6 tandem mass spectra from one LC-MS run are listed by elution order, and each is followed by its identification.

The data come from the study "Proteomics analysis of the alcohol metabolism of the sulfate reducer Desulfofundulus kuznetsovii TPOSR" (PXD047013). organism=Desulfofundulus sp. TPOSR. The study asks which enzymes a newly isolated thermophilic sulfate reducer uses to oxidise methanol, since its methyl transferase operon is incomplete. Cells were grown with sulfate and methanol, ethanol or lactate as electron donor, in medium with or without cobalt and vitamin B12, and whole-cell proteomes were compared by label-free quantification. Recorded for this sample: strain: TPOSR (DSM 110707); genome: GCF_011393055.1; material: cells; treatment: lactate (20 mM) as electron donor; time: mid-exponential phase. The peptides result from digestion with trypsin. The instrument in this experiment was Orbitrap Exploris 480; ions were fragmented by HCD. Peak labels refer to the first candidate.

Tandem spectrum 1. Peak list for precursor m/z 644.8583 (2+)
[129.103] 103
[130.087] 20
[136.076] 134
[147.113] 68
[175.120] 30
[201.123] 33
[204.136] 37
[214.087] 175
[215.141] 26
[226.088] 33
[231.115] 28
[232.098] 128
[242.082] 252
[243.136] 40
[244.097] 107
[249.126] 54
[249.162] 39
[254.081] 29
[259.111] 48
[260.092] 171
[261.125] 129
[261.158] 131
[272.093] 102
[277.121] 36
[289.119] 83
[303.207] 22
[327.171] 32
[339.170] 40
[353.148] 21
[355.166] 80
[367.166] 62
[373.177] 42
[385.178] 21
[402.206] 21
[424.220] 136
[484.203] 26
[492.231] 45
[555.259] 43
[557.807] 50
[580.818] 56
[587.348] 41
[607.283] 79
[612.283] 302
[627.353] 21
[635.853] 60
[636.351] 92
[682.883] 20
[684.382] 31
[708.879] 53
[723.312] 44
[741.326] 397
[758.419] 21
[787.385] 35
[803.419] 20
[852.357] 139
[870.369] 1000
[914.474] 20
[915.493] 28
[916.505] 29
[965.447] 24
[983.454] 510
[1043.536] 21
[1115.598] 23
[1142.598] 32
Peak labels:
| m/z | ion |
|---|---|
| 147.113 | y1+ +K |
| 303.207 | y3+ +GV |
| 587.348 | y11++ |
| 787.385 | b7+ |
| 915.493 | b8+ +K |
| 1043.536 | b10+ +AG |
| 1142.598 | b11+ +V |
| 129.103 | y1-H2O+ |
| 130.087 | y1-NH3+ |
| 201.123 | a2+ |
| 635.853 | precursor-H2O++ |
| 636.351 | precursor-NH3++ |
| 916.505 | b8+ iso1 |
What it could be:
  DLMARAEKAGVK, probability 0.90

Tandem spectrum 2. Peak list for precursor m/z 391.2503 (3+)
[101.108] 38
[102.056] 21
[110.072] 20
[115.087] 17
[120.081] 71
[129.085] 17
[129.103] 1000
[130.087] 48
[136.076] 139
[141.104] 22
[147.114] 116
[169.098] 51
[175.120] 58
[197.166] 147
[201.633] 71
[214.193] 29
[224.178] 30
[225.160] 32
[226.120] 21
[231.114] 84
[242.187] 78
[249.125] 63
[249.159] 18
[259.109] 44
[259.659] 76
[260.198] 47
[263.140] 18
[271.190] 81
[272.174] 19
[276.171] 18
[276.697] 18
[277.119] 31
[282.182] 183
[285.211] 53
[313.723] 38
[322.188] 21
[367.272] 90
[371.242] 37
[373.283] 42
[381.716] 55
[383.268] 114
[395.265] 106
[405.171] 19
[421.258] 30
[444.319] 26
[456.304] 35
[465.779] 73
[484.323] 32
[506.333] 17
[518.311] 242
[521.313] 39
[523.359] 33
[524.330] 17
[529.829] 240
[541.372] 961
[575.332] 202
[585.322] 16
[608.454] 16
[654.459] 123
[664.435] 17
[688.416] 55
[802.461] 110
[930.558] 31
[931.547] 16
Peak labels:
| m/z | ion |
|---|---|
| 322.188 | y2+ +RF |
| 421.258 | y3+ +V |
| 518.311 | y4+ +P |
| 259.659 | y4++ |
| 575.332 | y5+ +G |
| 688.416 | y6+ +L |
| 802.461 | y7+ +N |
| 930.558 | y8+ +K |
| 465.779 | y8++ |
| 529.829 | y9++ +K |
| 242.187 | b2+ +IK |
| 484.323 | b4+ +KN |
| 521.313 | y9-NH3++ |
| 224.178 | b2-H2O+ |
| 225.160 | b2-NH3+ |
| 214.193 | a2+ |
| 371.242 | internal KKN |
| 101.108 | K immonium |
| 120.081 | F immonium |
What it could be:
  IKKNLGPVRF, probability 0.99

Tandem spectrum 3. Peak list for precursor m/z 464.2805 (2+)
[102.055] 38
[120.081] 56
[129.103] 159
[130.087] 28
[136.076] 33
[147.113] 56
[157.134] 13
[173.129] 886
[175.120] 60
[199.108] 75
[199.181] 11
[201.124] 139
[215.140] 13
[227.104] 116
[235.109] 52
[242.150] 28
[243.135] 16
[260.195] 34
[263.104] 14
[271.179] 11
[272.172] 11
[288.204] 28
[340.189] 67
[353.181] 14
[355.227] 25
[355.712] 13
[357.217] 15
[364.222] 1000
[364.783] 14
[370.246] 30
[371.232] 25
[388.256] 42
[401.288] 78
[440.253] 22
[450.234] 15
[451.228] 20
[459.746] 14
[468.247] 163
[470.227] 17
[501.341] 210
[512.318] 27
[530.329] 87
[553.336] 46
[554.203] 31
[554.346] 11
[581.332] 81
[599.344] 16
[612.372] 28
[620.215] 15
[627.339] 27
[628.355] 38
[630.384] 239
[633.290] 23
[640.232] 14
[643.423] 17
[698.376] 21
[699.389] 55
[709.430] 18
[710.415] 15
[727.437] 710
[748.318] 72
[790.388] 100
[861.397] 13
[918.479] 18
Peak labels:
| m/z | ion |
|---|---|
| 147.113 | y1+ +K |
| 260.195 | y2+ +L |
| 388.256 | y3+ +Q |
| 501.341 | y4+ +L |
| 630.384 | y5+ +E |
| 727.437 | y6+ +P |
| 364.222 | y6++ |
| 201.124 | b2+ +SL |
| 129.103 | y1-H2O+ |
| 130.087 | y1-NH3+ |
| 370.246 | y3-H2O+ |
| 371.232 | y3-NH3+ |
| 612.372 | y5-H2O+ |
| 709.430 | y6-H2O+ |
| 710.415 | y6-NH3+ |
| 355.712 | y6-NH3++ |
| 173.129 | a2+ |
| 199.108 | internal PE-CO |
| 215.140 | internal EL-CO |
| 227.104 | internal PE |
| 242.150 | internal LQ |
| 243.135 | internal EL |
| 340.189 | internal LPE |
| 468.247 | internal PELQ |
| 581.332 | internal PELQL |
| 102.055 | E immonium |
What it could be:
  SLPELQLK, probability 0.99

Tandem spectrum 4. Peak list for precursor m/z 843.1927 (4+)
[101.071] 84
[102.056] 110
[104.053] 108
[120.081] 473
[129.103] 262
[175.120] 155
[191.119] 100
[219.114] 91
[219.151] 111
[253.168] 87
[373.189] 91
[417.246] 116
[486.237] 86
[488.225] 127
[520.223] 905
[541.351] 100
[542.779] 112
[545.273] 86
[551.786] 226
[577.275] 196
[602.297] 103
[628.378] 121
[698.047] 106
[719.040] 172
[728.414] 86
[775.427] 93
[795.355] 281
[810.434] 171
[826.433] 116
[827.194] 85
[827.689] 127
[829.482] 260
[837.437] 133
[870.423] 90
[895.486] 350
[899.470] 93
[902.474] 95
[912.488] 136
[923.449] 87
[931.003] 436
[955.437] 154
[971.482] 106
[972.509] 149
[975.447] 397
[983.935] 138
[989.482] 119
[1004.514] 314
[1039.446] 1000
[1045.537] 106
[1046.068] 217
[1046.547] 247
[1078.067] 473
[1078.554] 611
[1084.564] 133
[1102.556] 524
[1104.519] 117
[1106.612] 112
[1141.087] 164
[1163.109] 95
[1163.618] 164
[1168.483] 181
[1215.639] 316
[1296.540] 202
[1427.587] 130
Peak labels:
| m/z | ion |
|---|---|
| 417.246 | y4+ |
| 902.474 | y8+ |
| 810.434 | y15++ |
| 895.486 | y17++ +GL |
| 931.003 | y18++ +A |
| 1004.514 | y19++ +M(ox) |
| 1078.067 | y20++ +F |
| 719.040 | y20+++ |
| 1163.109 | y22++ +GI |
| 728.414 | b6+ |
| 1045.537 | b9+ +TSE |
| 1102.556 | b10+ +G |
| 551.786 | b10++ |
| 1215.639 | b11+ +I |
| 129.103 | y1-H2O+ |
| 253.168 | b2-NH3+ |
| 175.120 | b3-H2O++ |
| 899.470 | b8-NH3+ |
| 542.779 | b10-H2O++ |
| 971.482 | b18-NH3++ |
| 827.194 | precursor-CH4SO++++ |
| 101.071 | Q immonium |
| 102.056 | E immonium |
| 104.053 | M immonium |
| 120.081 | F immonium |
| 1163.618 | y22++ iso1 |
What it could be:
  LRPVDFTSEGIFM(ox)AGLAHGPKNLEENIAQAK, probability 0.90
Likely also present: AFTATAGPGNTLMQEPM(ox)SMAEAMR/3 at m/z 843.72, with b2+ 219.114, y5+ 577.275, y7+ 795.355, y9+ 1039.446, y10+ 1168.483, y11+ 1296.540, y12+ 1427.587

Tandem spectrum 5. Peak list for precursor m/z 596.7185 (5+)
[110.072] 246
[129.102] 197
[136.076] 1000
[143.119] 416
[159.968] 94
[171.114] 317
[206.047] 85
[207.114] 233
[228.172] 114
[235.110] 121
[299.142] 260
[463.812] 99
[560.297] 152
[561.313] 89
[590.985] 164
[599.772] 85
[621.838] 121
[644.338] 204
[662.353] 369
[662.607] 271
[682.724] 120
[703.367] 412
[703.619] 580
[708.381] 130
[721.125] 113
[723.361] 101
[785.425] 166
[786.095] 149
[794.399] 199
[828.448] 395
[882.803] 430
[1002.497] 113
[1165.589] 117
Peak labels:
| m/z | ion |
|---|---|
| 560.297 | y4+ |
| 723.361 | y5+ +Y |
| 794.399 | y6+ +A |
| 1002.497 | y8+ +AH |
| 644.338 | y11++ +TLA |
| 708.381 | y12++ +K |
| 828.448 | y21+++ |
| 882.803 | y22+++ +Y |
| 171.114 | b2+ +VA |
| 143.119 | a2+ |
| 207.114 | internal AY-CO |
| 228.172 | internal VK |
| 235.110 | internal AY |
| 110.072 | H immonium |
| 136.076 | Y immonium |
What it could be:
  VAYYEDQLRDLVVKTLAAHAYWQAR, probability 0.90

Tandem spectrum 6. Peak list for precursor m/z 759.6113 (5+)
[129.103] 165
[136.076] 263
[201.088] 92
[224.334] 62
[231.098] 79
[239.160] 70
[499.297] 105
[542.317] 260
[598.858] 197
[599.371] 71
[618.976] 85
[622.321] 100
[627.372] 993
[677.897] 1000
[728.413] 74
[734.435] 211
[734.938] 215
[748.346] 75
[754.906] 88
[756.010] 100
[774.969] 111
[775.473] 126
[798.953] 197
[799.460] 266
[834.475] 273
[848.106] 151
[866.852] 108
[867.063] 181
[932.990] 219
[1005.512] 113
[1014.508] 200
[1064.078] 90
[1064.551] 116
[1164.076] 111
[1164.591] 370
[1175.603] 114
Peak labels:
| m/z | ion |
|---|---|
| 542.317 | y10++ |
| 598.858 | y11++ +I |
| 627.372 | y12++ +G |
| 677.897 | y13++ +T |
| 734.435 | y14++ +I |
| 798.953 | y15++ +E |
| 834.475 | y16++ +A |
| 231.098 | b2+ +TE |
| 748.346 | b7+ |
| 1175.603 | b11+ |
| 622.321 | b17+++ |
| 1014.508 | b18++ +Y |
| 1164.076 | b21++ +VAE |
| 1005.512 | b18-H2O++ |
| 756.010 | precursor-H2O^5 |
| 201.088 | internal EA |
| 136.076 | Y immonium |
| 734.938 | y14++ iso1 |
| 799.460 | y15++ iso1 |
What it could be:
  TEGFEALKEAVAKYTPEYVAEITGISPGVIREVAR, probability 0.90